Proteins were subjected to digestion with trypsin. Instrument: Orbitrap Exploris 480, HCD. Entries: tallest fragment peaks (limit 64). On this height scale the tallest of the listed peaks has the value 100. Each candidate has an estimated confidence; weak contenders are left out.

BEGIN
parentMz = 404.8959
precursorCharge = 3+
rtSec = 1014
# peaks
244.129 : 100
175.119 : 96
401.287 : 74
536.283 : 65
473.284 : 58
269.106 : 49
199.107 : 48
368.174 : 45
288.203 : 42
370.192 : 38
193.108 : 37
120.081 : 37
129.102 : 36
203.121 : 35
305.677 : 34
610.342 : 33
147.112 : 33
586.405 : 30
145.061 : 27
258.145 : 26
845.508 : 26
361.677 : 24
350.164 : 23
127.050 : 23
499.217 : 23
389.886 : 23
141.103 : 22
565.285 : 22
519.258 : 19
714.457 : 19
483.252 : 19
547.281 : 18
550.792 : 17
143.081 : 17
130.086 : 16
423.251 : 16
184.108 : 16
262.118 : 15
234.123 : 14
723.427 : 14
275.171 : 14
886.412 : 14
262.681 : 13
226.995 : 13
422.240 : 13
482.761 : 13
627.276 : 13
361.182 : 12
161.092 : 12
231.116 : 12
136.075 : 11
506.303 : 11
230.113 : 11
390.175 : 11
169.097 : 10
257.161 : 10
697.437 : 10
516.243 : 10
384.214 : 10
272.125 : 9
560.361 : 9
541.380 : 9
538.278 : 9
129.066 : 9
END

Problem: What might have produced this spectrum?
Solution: HMVMQK(cam)LLR (confidence 90%)

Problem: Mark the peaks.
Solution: 175.119 is y1+, 269.106 is b2+, 288.203 is y2+, 350.164 is b3-H2O+, 368.174 is b3+, 401.287 is y3+, 423.251 is y6++, 499.217 is b4+, 586.405 is y4+, 627.276 is b5+, 697.437 is y5-NH3+, 714.457 is y5+, 845.508 is y6+

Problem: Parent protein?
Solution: Poly(U)-binding-splicing factor PUF60 (PUF60, Q9UHX1), residues 449 to 457.

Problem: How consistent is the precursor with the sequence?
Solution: That is an error of +2.3 ppm, since the calculated m/z is 404.8950.